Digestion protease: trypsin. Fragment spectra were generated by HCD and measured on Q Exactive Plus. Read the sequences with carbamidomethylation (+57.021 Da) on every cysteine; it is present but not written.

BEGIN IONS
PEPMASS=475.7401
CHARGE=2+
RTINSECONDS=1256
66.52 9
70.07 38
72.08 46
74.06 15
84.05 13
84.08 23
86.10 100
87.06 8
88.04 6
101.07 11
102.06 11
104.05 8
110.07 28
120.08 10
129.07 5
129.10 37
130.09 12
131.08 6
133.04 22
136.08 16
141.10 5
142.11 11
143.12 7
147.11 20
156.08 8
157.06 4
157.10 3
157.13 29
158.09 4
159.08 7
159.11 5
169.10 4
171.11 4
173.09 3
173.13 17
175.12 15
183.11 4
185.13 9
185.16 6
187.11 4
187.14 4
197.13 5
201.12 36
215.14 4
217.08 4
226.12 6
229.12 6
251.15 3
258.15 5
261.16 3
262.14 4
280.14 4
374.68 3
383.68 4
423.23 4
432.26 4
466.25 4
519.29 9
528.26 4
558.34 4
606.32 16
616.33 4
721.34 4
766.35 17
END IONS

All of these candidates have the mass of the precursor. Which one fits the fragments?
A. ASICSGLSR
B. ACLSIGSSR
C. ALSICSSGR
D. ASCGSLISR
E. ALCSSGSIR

E. b and y ions with a match: 4 for A, 3 for B, 4 for C, 2 for D and 7 for E.

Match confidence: 99%
Marked peaks:
ion	m/z
imm. L/I	86.10
imm. C(cam)	133.04
a2+	157.13
y1-NH3+	158.09
y1+	175.12
b2+	185.13
int(GSI)	258.15
y7-H2O++	374.68
y7++	383.68
y4+	432.26
y5+	519.29
y6+	606.32
y7+	766.35